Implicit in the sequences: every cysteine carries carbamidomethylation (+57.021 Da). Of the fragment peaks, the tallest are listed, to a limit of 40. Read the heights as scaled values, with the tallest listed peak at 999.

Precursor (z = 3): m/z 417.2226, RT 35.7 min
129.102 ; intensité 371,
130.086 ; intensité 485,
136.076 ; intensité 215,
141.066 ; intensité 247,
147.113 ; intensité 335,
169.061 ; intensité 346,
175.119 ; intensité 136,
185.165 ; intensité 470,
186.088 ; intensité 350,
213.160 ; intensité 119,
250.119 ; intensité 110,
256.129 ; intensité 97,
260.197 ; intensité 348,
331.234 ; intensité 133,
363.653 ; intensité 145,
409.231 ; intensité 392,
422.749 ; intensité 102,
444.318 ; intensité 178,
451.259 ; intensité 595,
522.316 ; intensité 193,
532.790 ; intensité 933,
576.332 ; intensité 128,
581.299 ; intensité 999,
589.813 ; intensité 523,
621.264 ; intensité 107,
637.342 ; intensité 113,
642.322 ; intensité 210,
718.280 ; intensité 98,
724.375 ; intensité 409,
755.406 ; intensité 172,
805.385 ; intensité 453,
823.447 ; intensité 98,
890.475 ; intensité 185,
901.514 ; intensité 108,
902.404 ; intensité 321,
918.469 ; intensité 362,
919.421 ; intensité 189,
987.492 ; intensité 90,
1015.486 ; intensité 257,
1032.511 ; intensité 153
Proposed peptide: ANYGERDLALK
Confidence: 99%
Chemical formula: C54H88N16O18
Calculated mass: 1248.6463 Da
Mass error: -0.2 ppm
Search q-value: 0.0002
Taxon: Dehalococcoides mccartyi
Neutral mass: 1248.646 Da
Order not shown by the fragments: E5-D7
Fragment ions: 129.10 [y1-H2O] | 130.09 [y1-NH3] | 136.08 [imm Y] | 147.11 [y1] | 169.06 [b2-NH3] | 186.09 [b2] | 260.20 [y2] | 331.23 [y3] | 422.75 [y7++] | 444.32 [y4] | 451.26 [y8++] | 532.79 [y9++] | 581.30 [y10-NH3++] | 589.81 [y10++] | 901.51 [y8] | 902.40 [b8-NH3] | 919.42 [b8]

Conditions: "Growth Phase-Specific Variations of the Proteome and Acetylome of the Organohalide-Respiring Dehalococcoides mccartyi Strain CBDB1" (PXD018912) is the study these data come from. The sample was sourced from Dehalococcoides mccartyi CBDB1. The study examines how the proteome and the lysine acetylome of the organohalide-respiring bacterium Dehalococcoides mccartyi strain CBDB1 change across growth phases when it grows on 1,2,3-trichlorobenzene. Triplicate cultures were harvested in exponential and stationary phase. A second experiment also covered the inoculum and a control culture without electron acceptor, alongside transcript quantification of reductive dehalogenase genes. Conditions of this sample: strain: CBDB1; material: cells; medium: carbonate-buffered synthetic medium with acetate, hydrogen and 1,2,3-trichlorobenzene. The digesting enzyme was trypsin.